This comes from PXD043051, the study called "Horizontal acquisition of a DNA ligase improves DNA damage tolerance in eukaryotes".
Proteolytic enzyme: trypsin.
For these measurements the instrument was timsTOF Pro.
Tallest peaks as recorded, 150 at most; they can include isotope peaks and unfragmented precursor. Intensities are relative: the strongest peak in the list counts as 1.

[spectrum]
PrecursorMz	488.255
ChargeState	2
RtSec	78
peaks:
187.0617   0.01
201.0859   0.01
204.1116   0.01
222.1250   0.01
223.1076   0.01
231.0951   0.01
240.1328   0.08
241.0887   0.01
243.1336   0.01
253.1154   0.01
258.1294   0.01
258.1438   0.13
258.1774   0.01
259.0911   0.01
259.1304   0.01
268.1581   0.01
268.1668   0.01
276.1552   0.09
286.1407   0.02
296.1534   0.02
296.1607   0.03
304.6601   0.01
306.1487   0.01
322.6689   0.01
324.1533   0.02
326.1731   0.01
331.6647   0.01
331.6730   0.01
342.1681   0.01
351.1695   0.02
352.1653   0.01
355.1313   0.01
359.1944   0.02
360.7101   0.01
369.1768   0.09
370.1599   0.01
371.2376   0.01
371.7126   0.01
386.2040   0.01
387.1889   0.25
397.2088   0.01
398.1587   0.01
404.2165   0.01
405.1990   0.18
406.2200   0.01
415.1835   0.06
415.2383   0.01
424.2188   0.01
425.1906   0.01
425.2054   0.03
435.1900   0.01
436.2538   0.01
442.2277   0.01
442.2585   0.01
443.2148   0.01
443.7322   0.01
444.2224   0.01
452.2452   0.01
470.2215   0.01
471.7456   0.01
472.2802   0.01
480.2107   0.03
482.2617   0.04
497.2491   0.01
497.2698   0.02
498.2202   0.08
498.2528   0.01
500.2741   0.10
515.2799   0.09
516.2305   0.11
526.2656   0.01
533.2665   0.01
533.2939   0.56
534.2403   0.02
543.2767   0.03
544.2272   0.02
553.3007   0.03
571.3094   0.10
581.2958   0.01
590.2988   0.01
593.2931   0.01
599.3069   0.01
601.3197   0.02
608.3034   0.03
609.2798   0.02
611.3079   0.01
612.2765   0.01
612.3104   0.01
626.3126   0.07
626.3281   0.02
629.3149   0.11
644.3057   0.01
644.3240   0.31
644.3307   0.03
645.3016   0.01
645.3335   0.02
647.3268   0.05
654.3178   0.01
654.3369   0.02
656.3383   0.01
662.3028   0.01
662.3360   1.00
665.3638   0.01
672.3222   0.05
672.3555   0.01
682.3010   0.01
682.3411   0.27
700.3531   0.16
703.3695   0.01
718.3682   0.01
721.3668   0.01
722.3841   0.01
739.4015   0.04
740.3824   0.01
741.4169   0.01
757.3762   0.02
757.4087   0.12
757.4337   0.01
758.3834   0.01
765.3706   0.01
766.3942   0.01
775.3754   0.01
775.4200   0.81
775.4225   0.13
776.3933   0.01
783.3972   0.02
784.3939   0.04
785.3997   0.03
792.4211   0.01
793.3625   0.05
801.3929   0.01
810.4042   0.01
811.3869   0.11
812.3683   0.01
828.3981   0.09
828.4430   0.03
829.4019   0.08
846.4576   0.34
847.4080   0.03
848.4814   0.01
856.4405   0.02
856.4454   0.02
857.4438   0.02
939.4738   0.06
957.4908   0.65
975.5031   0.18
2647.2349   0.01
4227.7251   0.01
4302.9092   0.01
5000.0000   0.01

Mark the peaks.
276.1552 -> y2 +EK | 405.1990 -> y3 +E | 533.2939 -> y4 +K | 662.3360 -> y5 +E | 331.6730 -> y5(2+) | 775.4200 -> y6 +L | 846.4576 -> y7 +A | 201.0859 -> b2 +EA | 443.2148 -> b4 +LE | 571.3094 -> b5 +K | 700.3531 -> b6 +E | 258.1438 -> y2-H2O | 387.1889 -> y3-H2O | 515.2799 -> y4-H2O | 644.3240 -> y5-H2O | 322.6689 -> y5-H2O(2+) | 757.4087 -> y6-H2O | 828.4430 -> y7-H2O | 296.1607 -> b3-H2O | 425.2054 -> b4-H2O | 553.3007 -> b5-H2O | 682.3411 -> b6-H2O | 342.1681 -> b6-NH3(2+) | 811.3869 -> b7-H2O | 812.3683 -> b7-NH3 | 672.3555 -> a6 | 975.5031 -> precursor | 243.1336 -> internal-LE | 259.0911 -> internal-EE | 500.2741 -> internal-LEKE | 516.2305 -> internal-EKEE | 444.2224 -> b4 isotope

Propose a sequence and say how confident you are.
- EALEKEEK 99%

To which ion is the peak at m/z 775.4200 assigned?
What appears at m/z 775.4200 is y6, namely the last 6 residues (LEKEEK), charge 1+.

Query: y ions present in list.
y2, y3, y4, y5, y6 and y7.

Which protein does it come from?
Myosin heavy chain (EDS130_LOCUS17796, A0A814KYG7, Adineta ricciae), residues 867 to 874; number of other genes with the same peptide: 24.